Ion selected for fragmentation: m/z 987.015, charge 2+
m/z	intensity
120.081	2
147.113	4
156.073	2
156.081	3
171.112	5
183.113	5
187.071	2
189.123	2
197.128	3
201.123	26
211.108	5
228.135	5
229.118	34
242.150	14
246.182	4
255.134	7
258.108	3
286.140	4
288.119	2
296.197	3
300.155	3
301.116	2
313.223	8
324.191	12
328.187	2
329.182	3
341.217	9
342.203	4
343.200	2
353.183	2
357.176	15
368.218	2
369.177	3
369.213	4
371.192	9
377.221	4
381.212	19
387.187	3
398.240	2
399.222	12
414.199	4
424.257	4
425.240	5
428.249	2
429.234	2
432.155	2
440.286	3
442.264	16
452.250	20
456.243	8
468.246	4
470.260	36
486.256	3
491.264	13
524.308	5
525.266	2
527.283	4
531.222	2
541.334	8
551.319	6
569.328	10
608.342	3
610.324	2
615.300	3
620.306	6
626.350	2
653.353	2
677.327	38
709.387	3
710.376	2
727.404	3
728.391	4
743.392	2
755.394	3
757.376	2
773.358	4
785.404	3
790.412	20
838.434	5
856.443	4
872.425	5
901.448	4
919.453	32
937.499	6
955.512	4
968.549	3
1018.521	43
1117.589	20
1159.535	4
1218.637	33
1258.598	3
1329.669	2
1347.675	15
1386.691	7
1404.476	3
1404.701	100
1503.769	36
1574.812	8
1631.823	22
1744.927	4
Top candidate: EVLGAVGETVVEIGENMVK
Assignment confidence: very high, 99%
Other candidates: n/a
Monoisotopic mass: 1972.0187 Da
Protein: Seed biotin-containing protein SBP65 (GLYMA_06G283900, A0A0R0JWF4)
Taxon: Glycine max
Order taken from the database: E1-V2
Peak identities: y1 at 147.113, y2 at 246.182, y3 at 377.221, y4 at 491.264, y5 at 620.306, y6 at 677.327, y7 at 790.412, y8 at 919.453, y9 at 1018.521, y10 at 1117.589, y11 at 1218.637, y12 at 1347.675, y13 at 1404.701, y14 at 1503.769, y15 at 1574.812, y16 at 1631.823, y17 at 1744.927, b2 at 229.118, b3 at 342.203, b4 at 399.222, b5 at 470.260, b6 at 569.328, b7 at 626.350, b8 at 755.394, b9 at 856.443, b10 at 955.512, y8-H2O at 901.448, y12-H2O at 1329.669, y13-H2O at 1386.691, b2-H2O at 211.108, b3-H2O at 324.191, b4-H2O at 381.212, b5-H2O at 452.250, b6-H2O at 551.319, b7-H2O at 608.342, b9-H2O at 838.434, b10-H2O at 937.499, a2 at 201.123, a5 at 442.264, a6 at 541.334, int. LG at 171.112, int. GE at 187.071, int. GAV at 228.135, int. LGA at 242.150, int. VGE at 286.140, int. GET at 288.119, int. EIG at 300.155, int. GEN at 301.116, int. VVE at 328.187, int. VLGA at 341.217, int. AVGE at 357.176, int. VGET at 387.187, int. IGEN at 414.199, int. ETVV at 429.234, int. GENM at 432.155

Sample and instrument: The study tests bulk oilseed protein isolates from rapeseed, cottonseed and soybean as cheap replacements for recombinant albumin in serum-free media for bovine muscle stem cells. The isolates were characterized by shotgun proteomics to relate their protein composition to their function in culture. enzyme=trypsin. MS/MS on Orbitrap Exploris 480, fragmentation by HCD.